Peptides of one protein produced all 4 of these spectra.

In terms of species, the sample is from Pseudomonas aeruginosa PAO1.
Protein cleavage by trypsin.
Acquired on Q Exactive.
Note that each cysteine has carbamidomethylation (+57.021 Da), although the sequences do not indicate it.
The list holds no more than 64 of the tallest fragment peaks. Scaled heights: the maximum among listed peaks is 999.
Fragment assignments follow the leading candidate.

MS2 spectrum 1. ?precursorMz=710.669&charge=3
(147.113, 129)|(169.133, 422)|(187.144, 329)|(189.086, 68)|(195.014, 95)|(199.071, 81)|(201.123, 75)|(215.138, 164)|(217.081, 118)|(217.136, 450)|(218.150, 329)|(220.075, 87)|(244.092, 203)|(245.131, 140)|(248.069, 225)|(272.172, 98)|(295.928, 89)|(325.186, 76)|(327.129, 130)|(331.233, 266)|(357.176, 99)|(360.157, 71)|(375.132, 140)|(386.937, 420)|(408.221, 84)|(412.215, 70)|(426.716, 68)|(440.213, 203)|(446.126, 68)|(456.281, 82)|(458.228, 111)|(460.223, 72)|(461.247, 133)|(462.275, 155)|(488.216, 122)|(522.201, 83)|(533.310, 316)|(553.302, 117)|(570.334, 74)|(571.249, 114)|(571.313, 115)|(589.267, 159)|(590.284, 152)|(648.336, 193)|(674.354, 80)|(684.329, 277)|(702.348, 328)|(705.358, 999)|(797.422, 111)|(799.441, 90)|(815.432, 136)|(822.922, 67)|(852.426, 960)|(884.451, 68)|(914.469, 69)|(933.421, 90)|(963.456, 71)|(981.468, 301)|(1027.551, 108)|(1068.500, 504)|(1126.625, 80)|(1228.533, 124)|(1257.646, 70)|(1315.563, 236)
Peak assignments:
* 147.113 = y1
* 218.150 = y2
* 331.233 = y3
* 462.275 = y4
* 533.310 = y5
* 648.336 = y6
* 705.358 = y7
* 852.426 = y8
* 426.716 = y8^2
* 981.468 = y9
* 1068.500 = y10
* 1228.533 = y11
* 1315.563 = y12
* 245.131 = b2
* 360.157 = b3
* 488.216 = b5
* 589.267 = b6
* 702.348 = b7
* 815.432 = b8
* 201.123 = y2-NH3
* 963.456 = y9-H2O
* 571.249 = b6-H2O
* 797.422 = b8-H2O
* 884.451 = b9-H2O
* 217.136 = a2
* 460.223 = a5
* 674.354 = a7
* 187.144 = TL-CO internal
* 189.086 = SE-CO internal
* 199.071 = SE-H2O internal
* 215.138 = TL internal
* 217.081 = SE internal
* 220.075 = SC-CO internal
* 244.092 = DGA internal
* 248.069 = SC internal
* 375.132 = MDGA internal
Leading candidate: LMDGATLLSCSEFGDAMIAK (99%)

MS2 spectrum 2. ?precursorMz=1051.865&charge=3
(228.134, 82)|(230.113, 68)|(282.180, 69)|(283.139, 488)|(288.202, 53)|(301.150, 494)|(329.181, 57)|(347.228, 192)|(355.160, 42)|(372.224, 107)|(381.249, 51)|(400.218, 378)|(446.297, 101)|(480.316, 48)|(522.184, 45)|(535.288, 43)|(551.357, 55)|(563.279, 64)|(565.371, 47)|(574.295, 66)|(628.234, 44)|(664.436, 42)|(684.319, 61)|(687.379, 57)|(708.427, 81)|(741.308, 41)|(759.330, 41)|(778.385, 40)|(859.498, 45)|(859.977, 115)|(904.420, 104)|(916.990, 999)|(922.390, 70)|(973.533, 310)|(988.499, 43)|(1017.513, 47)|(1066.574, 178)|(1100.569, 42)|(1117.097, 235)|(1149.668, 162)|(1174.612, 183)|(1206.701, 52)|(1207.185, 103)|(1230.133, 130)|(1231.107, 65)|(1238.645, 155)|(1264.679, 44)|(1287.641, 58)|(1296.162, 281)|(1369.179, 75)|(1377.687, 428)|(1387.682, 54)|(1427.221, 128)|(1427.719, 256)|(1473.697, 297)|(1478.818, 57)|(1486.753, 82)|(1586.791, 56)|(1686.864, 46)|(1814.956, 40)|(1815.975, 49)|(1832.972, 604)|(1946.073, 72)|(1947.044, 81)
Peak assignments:
* 347.228 = y3
* 446.297 = y4
* 708.427 = y6
* 1149.668 = y10
* 1264.679 = y11
* 1478.818 = y13
* 1832.972 = y16
* 916.990 = y16^2
* 1946.073 = y17
* 973.533 = y17^2
* 1066.574 = y18^2
* 1117.097 = y19^2
* 1174.612 = y20^2
* 1238.645 = y21^2
* 1296.162 = y22^2
* 1377.687 = y23^2
* 1427.221 = y24^2
* 301.150 = b3
* 400.218 = b4
* 563.279 = b5
* 1814.956 = y16-H2O
* 1230.133 = y21-NH3^2
* 1287.641 = y22-NH3^2
* 1369.179 = y23-NH3^2
* 283.139 = b3-H2O
* 372.224 = a4
* 535.288 = a5
* 228.134 = QV internal
* 230.113 = TQ internal
* 329.181 = TQV internal
* 355.160 = PQE internal
* 522.184 = YDQD internal
* 684.319 = PQETLD internal
* 1427.719 = y24^2 isotope
Leading candidate: ATQVYDQDTWLPQETLDAVRDYVVSIK (99%)

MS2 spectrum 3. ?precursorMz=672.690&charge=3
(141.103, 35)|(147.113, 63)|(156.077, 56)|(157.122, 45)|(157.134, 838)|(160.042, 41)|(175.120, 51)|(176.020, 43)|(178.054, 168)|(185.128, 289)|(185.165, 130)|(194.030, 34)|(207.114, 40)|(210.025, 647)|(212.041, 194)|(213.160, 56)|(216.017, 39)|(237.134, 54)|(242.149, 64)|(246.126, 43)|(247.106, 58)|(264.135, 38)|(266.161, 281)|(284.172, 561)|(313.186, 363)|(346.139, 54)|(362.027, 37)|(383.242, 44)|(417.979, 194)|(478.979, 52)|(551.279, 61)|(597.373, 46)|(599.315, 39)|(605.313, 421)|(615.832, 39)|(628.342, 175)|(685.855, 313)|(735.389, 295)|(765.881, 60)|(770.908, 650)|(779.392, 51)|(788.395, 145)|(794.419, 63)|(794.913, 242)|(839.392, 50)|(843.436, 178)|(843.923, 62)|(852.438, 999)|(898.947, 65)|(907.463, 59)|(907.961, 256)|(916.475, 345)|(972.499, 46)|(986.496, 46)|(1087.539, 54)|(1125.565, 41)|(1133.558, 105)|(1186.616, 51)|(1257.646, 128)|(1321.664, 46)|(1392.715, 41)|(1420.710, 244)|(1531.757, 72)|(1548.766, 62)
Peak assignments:
* 147.113 = y1
* 284.172 = y2
* 383.242 = y3
* 597.373 = y5
* 628.342 = y11^2
* 685.855 = y12^2
* 735.389 = y13^2
* 770.908 = y14^2
* 852.438 = y15^2
* 916.475 = y16^2
* 185.128 = b2
* 313.186 = b3
* 266.161 = y2-H2O
* 843.436 = y15-H2O^2
* 843.923 = y15-NH3^2
* 907.463 = y16-H2O^2
* 907.961 = y16-NH3^2
* 157.134 = a2
* 185.165 = LV-CO internal
* 213.160 = LV internal
* 237.134 = VH internal
* 242.149 = LQ internal
Leading candidate: ALQYAVDNDRSSVTLVHK (99%)

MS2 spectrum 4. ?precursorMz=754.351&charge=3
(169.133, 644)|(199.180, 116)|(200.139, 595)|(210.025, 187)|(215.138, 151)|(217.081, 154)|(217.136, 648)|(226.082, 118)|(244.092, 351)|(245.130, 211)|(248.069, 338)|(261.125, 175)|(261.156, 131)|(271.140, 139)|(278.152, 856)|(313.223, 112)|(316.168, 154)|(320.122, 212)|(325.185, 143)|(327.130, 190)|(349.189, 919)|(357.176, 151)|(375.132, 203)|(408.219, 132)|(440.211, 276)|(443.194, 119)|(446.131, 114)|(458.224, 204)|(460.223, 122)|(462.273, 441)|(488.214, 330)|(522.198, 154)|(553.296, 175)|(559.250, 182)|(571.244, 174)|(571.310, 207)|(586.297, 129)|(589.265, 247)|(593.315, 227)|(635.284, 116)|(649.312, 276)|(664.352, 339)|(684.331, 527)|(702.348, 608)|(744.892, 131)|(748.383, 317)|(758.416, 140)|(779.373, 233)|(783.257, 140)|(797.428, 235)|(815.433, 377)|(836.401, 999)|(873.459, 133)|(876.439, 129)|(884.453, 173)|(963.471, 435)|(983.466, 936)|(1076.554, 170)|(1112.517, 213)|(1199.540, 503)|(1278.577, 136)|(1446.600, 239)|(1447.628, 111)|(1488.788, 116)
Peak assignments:
* 278.152 = y2
* 349.189 = y3
* 462.273 = y4
* 593.315 = y5
* 664.352 = y6
* 779.373 = y7
* 836.401 = y8
* 983.466 = y9
* 1112.517 = y10
* 1199.540 = y11
* 1446.600 = y13
* 245.130 = b2
* 488.214 = b5
* 589.265 = b6
* 702.348 = b7
* 815.433 = b8
* 1278.577 = b12
* 261.125 = y2-NH3
* 571.244 = b6-H2O
* 684.331 = b7-H2O
* 797.428 = b8-H2O
* 884.453 = b9-H2O
* 217.136 = a2
* 460.223 = a5
* 200.139 = AK internal
* 215.138 = TL internal
* 217.081 = SE internal
* 244.092 = DGA internal
* 248.069 = SC internal
* 313.223 = IAK internal
* 316.168 = AMI internal
* 320.122 = FGD internal
* 375.132 = MDGA internal
Leading candidate: LMDGATLLSCSEFGDAMIAKM (99%)

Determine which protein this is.
Isocitrate dehydrogenase [NADP] (icd, Q02NB5).

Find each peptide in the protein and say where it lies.
ATQVYDQDTWLPQETLDAVRDYVVSIK (76-102), ALQYAVDNDRSSVTLVHK (215-232), LMDGATLLSCSEFGDAMIAK (398-417), LMDGATLLSCSEFGDAMIAKM (398-418).

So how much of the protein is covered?
The peptides include 66 of the 418 residues of the protein (16%).